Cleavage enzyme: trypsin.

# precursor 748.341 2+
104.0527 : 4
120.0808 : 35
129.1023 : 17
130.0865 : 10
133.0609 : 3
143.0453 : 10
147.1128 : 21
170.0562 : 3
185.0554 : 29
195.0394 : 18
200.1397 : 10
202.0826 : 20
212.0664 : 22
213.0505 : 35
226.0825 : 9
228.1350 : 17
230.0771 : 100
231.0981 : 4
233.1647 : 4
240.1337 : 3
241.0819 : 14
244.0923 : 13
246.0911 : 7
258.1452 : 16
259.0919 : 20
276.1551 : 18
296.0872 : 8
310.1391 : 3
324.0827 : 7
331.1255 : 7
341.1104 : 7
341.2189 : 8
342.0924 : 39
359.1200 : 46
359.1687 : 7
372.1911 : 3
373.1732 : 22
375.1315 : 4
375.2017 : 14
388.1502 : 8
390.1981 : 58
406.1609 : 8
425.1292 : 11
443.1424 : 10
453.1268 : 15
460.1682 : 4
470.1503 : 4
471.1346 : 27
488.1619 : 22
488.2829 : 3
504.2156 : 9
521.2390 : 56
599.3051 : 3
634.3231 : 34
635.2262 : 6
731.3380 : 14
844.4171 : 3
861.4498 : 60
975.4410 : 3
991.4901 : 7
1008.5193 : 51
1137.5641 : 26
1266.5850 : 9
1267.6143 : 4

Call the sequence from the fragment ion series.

The neutral mass of the precursor (m/z 748.341, 2+) is 1494.667 Da.

y ions: C-terminus first, starting mass water plus a proton (19.018):
y1 147.1128: +128.0950 = K
y2 276.1551: +129.0423 = E
y3 390.1981: +114.0430 = N
y4 521.2390: +131.0409 = M
y5 634.3231: +113.0841 = L/I
y7 861.4498: +227.1267 = a gap, perhaps A + R, or L/I + N, or Q + V
y8 1008.5193: +147.0695 = F
y9 1137.5641: +129.0448 = E
The whole peptide (MH+) lies 358.11 above the last y ion, matching a gap, left open

b-ion series, N-terminus onward, starting at 1.007 (a proton):
b2 230.0771: +229.0698 = a gap, perhaps D + N
b3 359.1200: +129.0429 = E
b4 488.1619: +129.0419 = E
b5 635.2262: +147.0643 = F
b ion 975.4410: +340.2148 = a gap, left open

The steps fix [229.0698 Da]EEF[227.1267 Da]LMNEK, where a mass stands for residues that they leave open. Any L could be I.

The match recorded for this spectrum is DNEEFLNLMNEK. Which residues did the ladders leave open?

The gap of 229.0698 is DN, calculated 229.070.
The gap of 227.1267 is LN, calculated 227.127.
Peptide mass: 1494.666 Da (calculated).

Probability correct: 99%
What each peak is:
104.0527	Imm-M
120.0808	Imm-F
129.1023	y1-H2O
130.0865	y1-NH3
147.1128	y1
200.1397	internal LN-CO
202.0826	a2
212.0664	b2-H2O
213.0505	b2-NH3
226.0825	internal NE-H2O
228.1350	internal LN
230.0771	b2
231.0981	internal EE-CO
241.0819	internal EE-H2O
244.0923	internal NE
246.0911	internal MN
258.1452	y2-H2O
259.0919	internal EE
276.1551	y2
331.1255	a3
341.1104	b3-H2O
341.2189	internal LNL
342.0924	b3-NH3
359.1200	b3
359.1687	internal NLM
372.1911	y3-H2O
373.1732	y3-NH3
375.1315	internal MNE
375.2017	internal FLN
388.1502	internal EEF-H2O
390.1981	y3
406.1609	internal EEF
460.1682	a4
470.1503	b4-H2O
471.1346	b4-NH3
488.1619	b4
488.2829	internal FLNL
504.2156	y4-NH3
521.2390	y4
634.3231	y5
635.2262	b5
731.3380	y6-NH3
844.4171	y7-NH3
861.4498	y7
975.4410	b8
991.4901	y8-NH3
1008.5193	y8
1137.5641	y9